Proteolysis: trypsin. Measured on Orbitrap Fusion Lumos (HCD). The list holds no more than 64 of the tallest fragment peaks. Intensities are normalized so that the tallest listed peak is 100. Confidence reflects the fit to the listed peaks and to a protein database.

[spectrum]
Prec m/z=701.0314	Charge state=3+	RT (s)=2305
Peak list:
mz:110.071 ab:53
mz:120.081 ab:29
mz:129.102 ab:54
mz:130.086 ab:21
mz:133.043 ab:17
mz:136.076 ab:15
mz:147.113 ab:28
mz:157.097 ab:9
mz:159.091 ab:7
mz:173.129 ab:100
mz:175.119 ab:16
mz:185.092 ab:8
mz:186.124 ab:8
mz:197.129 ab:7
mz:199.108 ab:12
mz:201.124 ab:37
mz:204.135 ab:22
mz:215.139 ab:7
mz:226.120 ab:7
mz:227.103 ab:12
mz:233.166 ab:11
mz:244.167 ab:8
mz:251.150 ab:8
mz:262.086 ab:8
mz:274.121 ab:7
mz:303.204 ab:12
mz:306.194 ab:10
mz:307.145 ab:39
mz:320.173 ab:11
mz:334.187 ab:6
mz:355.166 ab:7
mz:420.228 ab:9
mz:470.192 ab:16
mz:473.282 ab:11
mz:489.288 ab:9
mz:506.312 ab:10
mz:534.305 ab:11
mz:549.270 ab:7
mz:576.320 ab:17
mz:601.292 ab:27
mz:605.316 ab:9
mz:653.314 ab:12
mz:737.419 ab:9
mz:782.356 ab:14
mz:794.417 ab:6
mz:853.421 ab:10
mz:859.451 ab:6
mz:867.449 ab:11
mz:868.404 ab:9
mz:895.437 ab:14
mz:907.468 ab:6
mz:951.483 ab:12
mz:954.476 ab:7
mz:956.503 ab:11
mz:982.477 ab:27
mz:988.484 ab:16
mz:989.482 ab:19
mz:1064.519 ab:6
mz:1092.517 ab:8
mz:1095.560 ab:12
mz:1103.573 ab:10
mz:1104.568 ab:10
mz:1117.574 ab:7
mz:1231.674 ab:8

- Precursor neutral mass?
  2100.072 Da, where the mass equals 3 times (m/z − 1.00728).

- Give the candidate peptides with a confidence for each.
  1) SLSPEQDIKFSGHVSWVGK (0.99)

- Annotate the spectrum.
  {"imm H": 110.071, "imm F": 120.081, "y1-H2O": 129.102, "y1-NH3": 130.086, "y1": 147.113, "imm W": 159.091, "a2": 173.129, "y2-H2O": 186.124, "b2": 201.124, "y2": 204.135, "y3": 303.204, "PEQ internal": 355.166, "KFSG internal": 420.228, "PEQD internal": 470.192, "y4": 489.288, "y5": 576.320, "y16+++": 605.316, "y14++": 794.417, "y16++": 907.468, "y9": 956.503, "y10": 1103.573, "y10 M+1": 1104.568, "y11": 1231.674}